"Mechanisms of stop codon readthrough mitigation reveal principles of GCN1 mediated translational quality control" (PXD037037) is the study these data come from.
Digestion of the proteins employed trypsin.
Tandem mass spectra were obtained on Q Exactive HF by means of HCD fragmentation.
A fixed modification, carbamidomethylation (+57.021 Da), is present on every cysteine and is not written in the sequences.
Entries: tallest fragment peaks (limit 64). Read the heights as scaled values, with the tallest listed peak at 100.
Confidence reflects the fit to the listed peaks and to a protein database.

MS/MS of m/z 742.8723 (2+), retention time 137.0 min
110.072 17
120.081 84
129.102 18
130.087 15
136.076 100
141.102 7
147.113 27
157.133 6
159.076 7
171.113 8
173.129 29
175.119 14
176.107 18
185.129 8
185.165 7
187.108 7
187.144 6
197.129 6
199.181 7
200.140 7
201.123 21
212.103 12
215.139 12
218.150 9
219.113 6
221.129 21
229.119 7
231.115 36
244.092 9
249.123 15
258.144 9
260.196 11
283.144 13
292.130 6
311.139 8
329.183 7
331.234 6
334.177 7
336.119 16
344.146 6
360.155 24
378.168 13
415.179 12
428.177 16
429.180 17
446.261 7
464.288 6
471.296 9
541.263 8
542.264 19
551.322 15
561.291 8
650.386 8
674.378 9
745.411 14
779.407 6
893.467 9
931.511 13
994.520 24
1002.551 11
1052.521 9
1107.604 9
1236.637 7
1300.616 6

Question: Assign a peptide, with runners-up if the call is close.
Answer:
1. GDYFASVAIDDIAK, confident, 99%

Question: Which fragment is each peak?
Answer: 147.11 is y1 +K | 218.15 is y2 +A | 331.23 is y3 +I | 446.26 is y4 +D | 561.29 is y5 +D | 674.38 is y6 +I | 745.41 is y7 +A | 931.51 is y9 +SV | 1002.55 is y10 +A | 336.12 is b3 +GDY | 129.10 is y1-H2O | 130.09 is y1-NH3 | 200.14 is y2-H2O | 201.12 is y2-NH3 | 258.14 is int(ASV) | 329.18 is int(ASVA) | 344.15 is int(IDD) | 120.08 is imm F | 136.08 is imm Y
Probable second peptide in the scan: FTEITNEVSGFIK [z=2] - 249.12 is b2 | 260.20 is y2 | 378.17 is b3 | 464.29 is y4 | 551.32 is y5 | 650.39 is y6 | 893.47 is y8 | 994.52 is y9 | 1107.60 is y10